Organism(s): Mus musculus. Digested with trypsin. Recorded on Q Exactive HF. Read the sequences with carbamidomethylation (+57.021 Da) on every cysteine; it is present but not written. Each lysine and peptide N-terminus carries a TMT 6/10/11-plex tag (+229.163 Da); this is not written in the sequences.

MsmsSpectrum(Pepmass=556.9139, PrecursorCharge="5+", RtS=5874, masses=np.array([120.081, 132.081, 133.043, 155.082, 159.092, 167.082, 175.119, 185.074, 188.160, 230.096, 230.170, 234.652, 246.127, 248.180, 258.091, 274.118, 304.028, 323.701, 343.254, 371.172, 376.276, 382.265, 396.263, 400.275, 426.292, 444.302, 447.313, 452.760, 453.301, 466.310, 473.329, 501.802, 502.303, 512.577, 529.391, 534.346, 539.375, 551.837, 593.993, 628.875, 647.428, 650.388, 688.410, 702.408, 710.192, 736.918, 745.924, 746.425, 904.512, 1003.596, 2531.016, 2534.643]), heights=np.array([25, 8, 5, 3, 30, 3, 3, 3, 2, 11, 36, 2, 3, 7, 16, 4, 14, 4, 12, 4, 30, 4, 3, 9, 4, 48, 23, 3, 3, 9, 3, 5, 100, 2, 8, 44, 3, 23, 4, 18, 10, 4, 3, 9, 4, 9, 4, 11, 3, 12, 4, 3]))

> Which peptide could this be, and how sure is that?
GKFPDVPGFSWVTPCISAK (prob. 0.99)

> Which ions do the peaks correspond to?
120.081 is immonium F, 133.043 is immonium C(cam), 155.082 is int. PG, 159.092 is immonium W, 230.096 is int. PC-CO, 230.170 is whole tag, 258.091 is int. PC, 274.118 is int. SW, 371.172 is int. PCI, 376.276 is y1, 396.263 is b3(2+), 447.313 is y2, 452.760 is y6(2+), 502.303 is b5(2+), 534.346 is y3, 551.837 is b6(2+), 628.875 is b8(2+), 647.428 is y4, 702.408 is b9(2+), 736.918 is b10-H2O(2+), 745.924 is b10(2+), 904.512 is y6, 1003.596 is b5

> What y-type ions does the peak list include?
y1, y2, y3, y4 and y6.

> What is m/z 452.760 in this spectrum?
The peak at m/z 452.760 is the ion y6(2+), which here means the last 6 residues (PCISAK), charge 2+.